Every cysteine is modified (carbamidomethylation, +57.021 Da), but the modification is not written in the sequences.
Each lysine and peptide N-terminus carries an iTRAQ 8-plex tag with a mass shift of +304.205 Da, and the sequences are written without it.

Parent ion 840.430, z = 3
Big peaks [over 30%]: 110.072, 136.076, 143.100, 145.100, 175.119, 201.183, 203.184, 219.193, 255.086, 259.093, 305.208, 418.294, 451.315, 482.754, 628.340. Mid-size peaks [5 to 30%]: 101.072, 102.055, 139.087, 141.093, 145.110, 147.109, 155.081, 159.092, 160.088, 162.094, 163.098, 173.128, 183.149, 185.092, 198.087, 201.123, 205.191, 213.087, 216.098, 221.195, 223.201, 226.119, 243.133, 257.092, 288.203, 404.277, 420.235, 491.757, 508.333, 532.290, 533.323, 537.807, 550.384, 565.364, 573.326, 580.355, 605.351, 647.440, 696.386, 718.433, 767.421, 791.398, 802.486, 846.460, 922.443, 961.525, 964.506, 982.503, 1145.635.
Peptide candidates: {"DLYANTVLSGGTTMYPGIADR": "fairly confident"}
Elemental formula: C103[13C]7H175N28[15N]O36S | Explained intensity: 23% | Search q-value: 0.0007 | Precursor neutral mass: 2518.268 Da | Stretches of unproven order: N5-T6, V7-T13, P16-D20
Peak annotations:
* 136.076 = immonium Y
* 175.119 = y1
* 198.087 = GGT-H2O internal
* 216.098 = GGT internal
* 420.235 = b1
* 533.323 = b2
* 628.340 = y6
* 696.386 = b3
* 767.421 = b4
* 791.398 = y7
* 922.443 = y8
* 964.506 = b6-H2O
* 982.503 = b6

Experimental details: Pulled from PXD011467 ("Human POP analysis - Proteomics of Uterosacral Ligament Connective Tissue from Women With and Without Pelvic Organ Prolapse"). The specimen is from Homo sapiens. Sample details: material: uterosacral ligament connective tissue. The protein sample was treated with trypsin for digestion. The data come from Q Exactive.